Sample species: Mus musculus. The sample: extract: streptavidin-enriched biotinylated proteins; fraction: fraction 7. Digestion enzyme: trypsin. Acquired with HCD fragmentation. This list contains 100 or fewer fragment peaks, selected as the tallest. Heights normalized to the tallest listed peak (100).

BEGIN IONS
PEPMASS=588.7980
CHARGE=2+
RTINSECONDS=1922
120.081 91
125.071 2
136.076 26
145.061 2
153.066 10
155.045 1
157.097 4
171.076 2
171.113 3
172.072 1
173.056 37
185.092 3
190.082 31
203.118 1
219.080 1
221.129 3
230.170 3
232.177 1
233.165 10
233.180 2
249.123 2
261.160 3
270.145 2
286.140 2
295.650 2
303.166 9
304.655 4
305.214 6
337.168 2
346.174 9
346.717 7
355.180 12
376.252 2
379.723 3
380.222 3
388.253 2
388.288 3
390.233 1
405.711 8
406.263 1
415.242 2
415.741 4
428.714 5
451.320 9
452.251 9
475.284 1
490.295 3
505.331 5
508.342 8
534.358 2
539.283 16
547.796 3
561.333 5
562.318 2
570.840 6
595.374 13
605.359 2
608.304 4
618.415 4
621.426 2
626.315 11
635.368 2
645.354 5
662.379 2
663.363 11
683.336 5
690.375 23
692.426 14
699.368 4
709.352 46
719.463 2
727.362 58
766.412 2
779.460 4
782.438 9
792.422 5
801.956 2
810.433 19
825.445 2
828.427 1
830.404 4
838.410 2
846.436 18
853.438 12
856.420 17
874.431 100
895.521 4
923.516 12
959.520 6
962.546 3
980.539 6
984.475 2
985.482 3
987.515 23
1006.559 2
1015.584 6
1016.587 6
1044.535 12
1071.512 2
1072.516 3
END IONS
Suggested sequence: [TMTpro]-M[Oxidation]SSTFIGN (99%)
Elemental formula: C44[13C]7H82N10[15N]2O17S
Calculated mass: 1175.5817 Da
Mass error: -0.2 ppm
Protein's organism: Mus musculus
Observed mass: 1175.581 Da
Residues whose order the peaks leave open: none
Interpreted peaks: 874.431 -> b_5, 120.081 -> immonium F, 727.362 -> b_4, 709.352 -> b_4-H2O, 173.056 -> y_2-NH3, 190.082 -> y_2, 987.515 -> b_6, 810.433 -> b_5-CH4SO, 846.436 -> a_5, 856.420 -> b_5-H2O, 539.283 -> b_2, 923.516 -> b_6-CH4SO, 1044.535 -> b_7, 626.315 -> b_3, 663.363 -> b_4-CH4SO, 233.165 -> int. FI-CO, 452.251 -> b_1, 303.166 -> y_3, 305.214 -> intact tag, 980.539 -> b_7-CH4SO, 959.520 -> a_6, 699.368 -> a_4, 608.304 -> b_3-H2O, 221.129 -> int. TF-CO, 171.113 -> int. IG, 261.160 -> int. FI, 562.318 -> b_3-CH4SO, 249.123 -> int. TF, 286.140 -> y_3-NH3, 475.284 -> b_2-CH4SO, 172.072 -> y_2-H2O